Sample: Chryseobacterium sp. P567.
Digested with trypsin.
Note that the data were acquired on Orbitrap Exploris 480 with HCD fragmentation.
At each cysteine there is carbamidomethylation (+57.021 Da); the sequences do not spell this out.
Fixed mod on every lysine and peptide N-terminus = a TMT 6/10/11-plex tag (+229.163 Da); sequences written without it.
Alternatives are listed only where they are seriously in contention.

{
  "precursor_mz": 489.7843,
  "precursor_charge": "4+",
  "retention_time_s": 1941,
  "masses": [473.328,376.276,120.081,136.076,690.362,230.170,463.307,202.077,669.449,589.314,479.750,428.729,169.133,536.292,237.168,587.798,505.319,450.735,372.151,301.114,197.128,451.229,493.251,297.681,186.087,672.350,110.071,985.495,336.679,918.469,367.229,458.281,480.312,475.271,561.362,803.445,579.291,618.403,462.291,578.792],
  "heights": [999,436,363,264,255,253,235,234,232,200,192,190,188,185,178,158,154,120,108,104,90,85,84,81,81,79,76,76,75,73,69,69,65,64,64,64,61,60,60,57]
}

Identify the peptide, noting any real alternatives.
TSGNTLDANAIPVPK
Confidence: firm

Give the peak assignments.
230.170 = whole tag, 237.168 = y2^2, 301.114 = internal DAN, 372.151 = internal DANA, 376.276 = y1, 473.328 = y2, 475.271 = b3, 589.314 = b4, 669.449 = y4, 672.350 = b5-H2O, 690.362 = b5, 803.445 = b6, 918.469 = b7

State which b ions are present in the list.
b3, b4, b5, b6 and b7.

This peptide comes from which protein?
Succinate dehydrogenase/fumarate reductase iron-sulfur subunit (EG352_12540, A0A2P1DW22, Chryseobacterium indologenes), residues 140 to 154; number of other genes with the same peptide: 3.

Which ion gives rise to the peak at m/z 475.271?
It is b3 at m/z 475.271: the first 3 residues (TSG), charge 1+.

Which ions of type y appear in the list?
y1, y2 and y4.